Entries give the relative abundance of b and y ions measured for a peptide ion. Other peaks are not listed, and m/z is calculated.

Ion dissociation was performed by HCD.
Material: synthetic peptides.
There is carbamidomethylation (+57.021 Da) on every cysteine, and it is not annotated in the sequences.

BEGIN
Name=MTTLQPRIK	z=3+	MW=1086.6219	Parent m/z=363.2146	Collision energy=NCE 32
peak | mass | intensity | ion
:-: | :-: | :-: | :-:
1 | 147.113 | 492 | y(1)+
2 | 233.095 | 33 | b(2)+
3 | 260.197 | 77 | y(2)+
4 | 416.298 | 64 | y(3)+
5 | 428.274 | 25 | y(7)++
6 | 513.351 | 1000 | y(4)+
7 | 641.409 | 405 | y(5)+
8 | 754.493 | 281 | y(6)+
9 | 855.541 | 47 | y(7)+
END

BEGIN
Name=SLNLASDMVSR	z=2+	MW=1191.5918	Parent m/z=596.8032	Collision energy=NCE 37
peak | mass | intensity | ion
:-: | :-: | :-: | :-:
1 | 175.119 | 134 | y(1)+
2 | 201.123 | 341 | b(2)+
3 | 262.151 | 73 | y(2)+
4 | 315.166 | 319 | b(3)+
5 | 361.219 | 47 | y(3)+
6 | 428.250 | 46 | b(4)+
7 | 492.260 | 441 | y(4)+
8 | 499.287 | 8 | b(5)+
9 | 607.287 | 126 | y(5)+
10 | 694.319 | 623 | y(6)+
11 | 765.356 | 1000 | y(7)+
12 | 878.440 | 290 | y(8)+
13 | 992.483 | 402 | y(9)+
END

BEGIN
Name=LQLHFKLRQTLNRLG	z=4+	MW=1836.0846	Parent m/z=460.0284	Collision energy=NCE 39
peak | mass | intensity | ion
:-: | :-: | :-: | :-:
1 | 189.123 | 40 | y(2)+
2 | 242.150 | 86 | b(2)+
3 | 459.267 | 88 | y(4)+
4 | 479.283 | 56 | y(8)++
5 | 494.960 | 227 | y(12)+++
6 | 498.296 | 38 | b(12)+++
7 | 535.825 | 172 | y(9)++
8 | 572.352 | 35 | y(5)+
9 | 599.873 | 396 | y(10)++
10 | 673.399 | 1000 | y(6)+
11 | 673.407 | 1000 | y(11)++
12 | 741.936 | 391 | y(12)++
13 | 798.478 | 40 | y(13)++
14 | 801.458 | 67 | y(7)+
END

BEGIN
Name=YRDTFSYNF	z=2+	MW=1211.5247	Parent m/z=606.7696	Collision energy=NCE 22
peak | mass | intensity | ion
:-: | :-: | :-: | :-:
1 | 166.086 | 425 | y(1)+
2 | 280.129 | 557 | y(2)+
3 | 320.172 | 24 | b(2)+
4 | 385.677 | 44 | b(6)++
5 | 443.193 | 87 | y(3)+
6 | 467.209 | 108 | b(7)++
7 | 524.230 | 273 | b(8)++
8 | 530.225 | 43 | y(4)+
9 | 536.246 | 66 | b(4)+
10 | 683.315 | 331 | b(5)+
11 | 770.347 | 556 | b(6)+
12 | 933.410 | 1000 | b(7)+
13 | 1047.453 | 706 | b(8)+
END

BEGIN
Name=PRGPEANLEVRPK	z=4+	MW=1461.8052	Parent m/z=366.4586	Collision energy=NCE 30
peak | mass | intensity | ion
:-: | :-: | :-: | :-:
1 | 127.584 | 56 | b(2)++
2 | 147.113 | 77 | y(1)+
3 | 156.095 | 114 | b(3)++
4 | 200.637 | 7 | y(3)++
5 | 204.621 | 24 | b(4)++
6 | 244.166 | 199 | y(2)+
7 | 250.171 | 419 | y(4)++
8 | 254.161 | 246 | b(2)+
9 | 269.143 | 528 | b(5)++
10 | 304.661 | 249 | b(6)++
11 | 311.183 | 378 | b(3)+
12 | 314.692 | 64 | y(5)++
13 | 361.683 | 490 | b(7)++
14 | 371.235 | 411 | y(6)++
15 | 384.884 | 22 | y(10)+++
16 | 400.267 | 350 | y(3)+
17 | 408.235 | 28 | b(4)+
18 | 418.225 | 68 | b(8)++
19 | 428.256 | 166 | y(7)++
20 | 455.925 | 33 | y(12)+++
21 | 463.775 | 222 | y(8)++
22 | 482.746 | 19 | b(9)++
23 | 499.335 | 1000 | y(4)+
24 | 528.296 | 52 | y(9)++
25 | 537.278 | 406 | b(5)+
26 | 576.822 | 11 | y(10)++
27 | 605.333 | 14 | y(11)++
28 | 608.315 | 274 | b(6)+
29 | 628.378 | 612 | y(5)+
30 | 683.383 | 12 | y(12)++
31 | 722.358 | 331 | b(7)+
32 | 741.462 | 157 | y(6)+
33 | 835.442 | 22 | b(8)+
34 | 855.505 | 31 | y(7)+
END

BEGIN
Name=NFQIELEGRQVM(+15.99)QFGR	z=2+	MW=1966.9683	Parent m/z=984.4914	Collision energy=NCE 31
peak | mass | intensity | ion
:-: | :-: | :-: | :-:
1 | 175.119 | 178 | y(1)+
2 | 262.119 | 231 | b(2)+
3 | 379.209 | 227 | y(3)+
4 | 390.177 | 1000 | b(3)+
5 | 503.261 | 351 | b(4)+
6 | 507.267 | 194 | y(4)+
7 | 547.780 | 362 | y(9)++
8 | 632.304 | 329 | b(5)+
9 | 668.843 | 285 | y(11)++
10 | 931.452 | 289 | b(8)+
END

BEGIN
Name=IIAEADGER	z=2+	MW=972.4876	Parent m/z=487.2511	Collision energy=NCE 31
peak | mass | intensity | ion
:-: | :-: | :-: | :-:
1 | 175.119 | 44 | y(1)+
2 | 227.175 | 179 | b(2)+
3 | 298.213 | 26 | b(3)+
4 | 304.162 | 3 | y(2)+
5 | 361.183 | 206 | y(3)+
6 | 427.255 | 3 | b(4)+
7 | 430.709 | 4 | y(8)++
8 | 476.210 | 36 | y(4)+
9 | 547.247 | 146 | y(5)+
10 | 676.290 | 144 | y(6)+
11 | 747.327 | 1000 | y(7)+
12 | 860.411 | 111 | y(8)+
END

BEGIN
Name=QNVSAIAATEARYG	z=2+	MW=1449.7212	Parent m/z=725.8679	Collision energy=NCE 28
peak | mass | intensity | ion
:-: | :-: | :-: | :-:
1 | 239.103 | 33 | y(2)+
2 | 243.109 | 317 | b(2)+
3 | 342.177 | 239 | b(3)+
4 | 395.204 | 40 | y(3)+
5 | 429.209 | 59 | b(4)+
6 | 466.241 | 146 | y(4)+
7 | 500.246 | 98 | b(5)+
8 | 595.283 | 137 | y(5)+
9 | 606.820 | 39 | b(12)++
10 | 613.330 | 50 | b(6)+
11 | 688.352 | 94 | b(13)++
12 | 696.331 | 254 | y(6)+
13 | 767.368 | 489 | y(7)+
14 | 838.405 | 1000 | y(8)+
15 | 951.489 | 476 | y(9)+
16 | 1022.527 | 231 | y(10)+
17 | 1109.559 | 688 | y(11)+
18 | 1208.627 | 219 | y(12)+
END

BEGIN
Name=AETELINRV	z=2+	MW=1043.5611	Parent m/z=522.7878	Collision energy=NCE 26
peak | mass | intensity | ion
:-: | :-: | :-: | :-:
1 | 118.086 | 10 | y(1)+
2 | 201.087 | 603 | b(2)+
3 | 274.187 | 59 | y(2)+
4 | 302.135 | 177 | b(3)+
5 | 307.703 | 26 | y(5)++
6 | 372.224 | 9 | y(6)++
7 | 388.230 | 473 | y(3)+
8 | 422.748 | 250 | y(7)++
9 | 431.177 | 143 | b(4)+
10 | 464.248 | 56 | b(8)++
11 | 487.269 | 20 | y(8)++
12 | 501.314 | 852 | y(4)+
13 | 544.261 | 125 | b(5)+
14 | 614.398 | 896 | y(5)+
15 | 657.345 | 31 | b(6)+
16 | 743.441 | 428 | y(6)+
17 | 844.489 | 1000 | y(7)+
18 | 927.489 | 14 | b(8)+
19 | 973.531 | 17 | y(8)+
END

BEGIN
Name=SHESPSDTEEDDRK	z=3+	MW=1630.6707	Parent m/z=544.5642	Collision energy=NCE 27
peak | mass | intensity | ion
:-: | :-: | :-: | :-:
1 | 225.098 | 878 | b(2)+
2 | 267.138 | 161 | y(4)++
3 | 303.214 | 263 | y(2)+
4 | 354.141 | 268 | b(3)+
5 | 446.704 | 705 | y(7)++
6 | 533.268 | 198 | y(4)+
7 | 596.260 | 389 | y(10)++
8 | 639.776 | 706 | y(11)++
9 | 662.310 | 372 | y(5)+
10 | 704.297 | 1000 | y(12)++
11 | 740.285 | 293 | b(7)+
12 | 791.353 | 200 | y(6)+
END

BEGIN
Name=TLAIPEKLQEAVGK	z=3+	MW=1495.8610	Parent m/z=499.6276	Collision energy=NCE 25
peak | mass | intensity | ion
:-: | :-: | :-: | :-:
1 | 147.113 | 6 | y(1)+
2 | 204.134 | 28 | y(2)+
3 | 215.139 | 172 | b(2)+
4 | 286.176 | 160 | b(3)+
5 | 303.203 | 8 | y(3)+
6 | 372.716 | 1 | y(7)++
7 | 374.240 | 9 | y(4)+
8 | 399.260 | 19 | b(4)+
9 | 433.771 | 1 | b(8)++
10 | 436.764 | 15 | y(8)++
11 | 501.285 | 8 | y(9)++
12 | 503.282 | 9 | y(5)+
13 | 549.811 | 1000 | y(10)++
14 | 597.840 | 2 | b(11)++
15 | 606.353 | 117 | y(11)++
16 | 631.341 | 13 | y(6)+
17 | 641.872 | 365 | y(12)++
18 | 698.414 | 16 | y(13)++
19 | 744.425 | 21 | y(7)+
20 | 753.451 | 1 | b(7)+
21 | 872.520 | 18 | y(8)+
22 | 1001.563 | 7 | y(9)+
23 | 1098.615 | 38 | y(10)+
END